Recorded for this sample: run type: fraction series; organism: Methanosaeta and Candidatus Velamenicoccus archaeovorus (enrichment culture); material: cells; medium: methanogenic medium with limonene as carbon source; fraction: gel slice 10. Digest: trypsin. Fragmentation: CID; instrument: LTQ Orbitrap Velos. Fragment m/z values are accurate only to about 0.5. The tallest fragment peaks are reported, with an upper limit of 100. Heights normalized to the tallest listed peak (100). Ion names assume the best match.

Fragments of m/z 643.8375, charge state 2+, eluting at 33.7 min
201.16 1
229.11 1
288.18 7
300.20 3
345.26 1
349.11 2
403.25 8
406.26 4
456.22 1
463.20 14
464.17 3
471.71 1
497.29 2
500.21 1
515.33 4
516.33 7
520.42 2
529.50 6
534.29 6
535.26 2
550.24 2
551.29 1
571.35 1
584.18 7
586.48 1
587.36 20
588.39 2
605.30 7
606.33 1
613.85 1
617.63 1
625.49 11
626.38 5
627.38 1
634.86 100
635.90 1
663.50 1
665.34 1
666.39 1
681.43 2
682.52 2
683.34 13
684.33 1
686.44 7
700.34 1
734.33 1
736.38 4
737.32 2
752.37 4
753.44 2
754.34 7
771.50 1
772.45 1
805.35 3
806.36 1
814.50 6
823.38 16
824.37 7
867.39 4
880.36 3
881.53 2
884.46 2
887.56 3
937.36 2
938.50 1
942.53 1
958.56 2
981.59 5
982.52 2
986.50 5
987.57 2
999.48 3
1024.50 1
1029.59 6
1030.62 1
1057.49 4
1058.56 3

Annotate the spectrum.
288.18: y2, 403.25: y3, 516.33: y4, 587.36: y5, 686.44: y6, 814.50: y7, 1029.59: y9, 515.33: y9++, 884.46: b8, 999.48: b9, 584.18: b5-NH3, 683.34: b6-NH3, 754.34: b7-NH3, 867.39: b8-NH3, 981.59: b9-H2O, 463.20: y8-H2O++ or y8-NH3++, 634.86: precursor-H2O++, 588.39: y5 M+1, 684.33: b6-NH3 M+1, 1030.62: y9 M+1

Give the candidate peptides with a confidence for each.
#1 QESQQVALDLR, 0.99

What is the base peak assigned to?
mz=634.86; ion=precursor-H2O++; description=the whole peptide after loss of water

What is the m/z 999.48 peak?
mz=999.48; ion=b9; description=the first 9 residues (QESQQVALD), charge 1+

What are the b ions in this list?
b8 and b9.